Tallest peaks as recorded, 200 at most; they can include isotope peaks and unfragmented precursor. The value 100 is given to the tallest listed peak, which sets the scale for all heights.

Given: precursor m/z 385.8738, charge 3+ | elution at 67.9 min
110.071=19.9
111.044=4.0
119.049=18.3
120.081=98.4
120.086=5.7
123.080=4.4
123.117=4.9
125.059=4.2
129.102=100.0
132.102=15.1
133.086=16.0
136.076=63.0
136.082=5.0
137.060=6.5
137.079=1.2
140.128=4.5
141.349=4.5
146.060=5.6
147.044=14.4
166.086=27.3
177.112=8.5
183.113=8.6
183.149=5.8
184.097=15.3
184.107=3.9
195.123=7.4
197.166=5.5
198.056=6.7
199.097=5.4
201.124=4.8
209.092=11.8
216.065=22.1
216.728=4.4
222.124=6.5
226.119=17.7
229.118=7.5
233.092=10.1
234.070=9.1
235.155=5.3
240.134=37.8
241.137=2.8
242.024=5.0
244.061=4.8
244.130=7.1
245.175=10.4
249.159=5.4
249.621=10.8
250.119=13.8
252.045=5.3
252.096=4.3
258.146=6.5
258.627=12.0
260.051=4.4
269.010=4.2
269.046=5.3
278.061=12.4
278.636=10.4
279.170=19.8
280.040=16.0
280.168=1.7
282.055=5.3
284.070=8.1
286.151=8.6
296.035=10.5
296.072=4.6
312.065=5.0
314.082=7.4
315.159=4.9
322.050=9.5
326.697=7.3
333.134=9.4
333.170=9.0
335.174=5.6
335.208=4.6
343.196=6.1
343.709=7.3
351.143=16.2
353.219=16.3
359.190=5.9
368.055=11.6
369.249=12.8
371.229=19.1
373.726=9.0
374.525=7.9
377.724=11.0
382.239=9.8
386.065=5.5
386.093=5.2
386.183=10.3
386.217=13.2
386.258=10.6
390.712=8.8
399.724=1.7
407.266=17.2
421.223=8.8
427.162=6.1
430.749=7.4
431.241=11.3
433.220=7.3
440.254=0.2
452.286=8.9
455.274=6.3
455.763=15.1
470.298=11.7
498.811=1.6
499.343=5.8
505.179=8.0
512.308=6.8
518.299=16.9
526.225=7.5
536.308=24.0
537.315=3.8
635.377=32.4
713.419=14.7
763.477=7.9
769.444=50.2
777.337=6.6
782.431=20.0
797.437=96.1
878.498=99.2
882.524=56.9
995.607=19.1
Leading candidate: NYDKVEKLF 99%
Elemental formula: C54H82N12O16 | Theoretical neutral mass: 1154.5972 Da | Matched intensity: 31% | Bonds covered: 7 of 8 | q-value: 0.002 | Taxon: Homo sapiens | Neutral mass: 1154.600 Da | Order not fixed by the main ion series: N1-Y2
Fragment annotation: y1 (166.086) | y2 (279.170) | y3 (407.266) | y4 (536.308) | y5 (635.377) | y6 (763.477) | y6(2+) (382.239) | y7 (878.498) | y4-18 (518.299) | y6-17(2+) (373.726) | y7-18(2+) (430.749) | y7-17(2+) (431.241) | a2 (250.119) | internal DKV (343.196) | internal EKL-18 (353.219) | internal EKL (371.229) | internal VEKL (470.298) | immonium F (120.081) | immonium Y (136.076) | immonium Y 13C (137.079) | y4 13C (537.315)

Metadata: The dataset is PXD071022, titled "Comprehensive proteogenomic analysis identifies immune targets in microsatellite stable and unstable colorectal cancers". The sample is from Homo sapiens. Sample details: material: primary tumor tissue (large intestine); clinical group: colorectal adenocarcinoma; extract: HLA class I peptides (W6/32 immunoprecipitation). The workflow contained no protease digestion step. The experiment used Orbitrap Ascend as its mass spectrometer.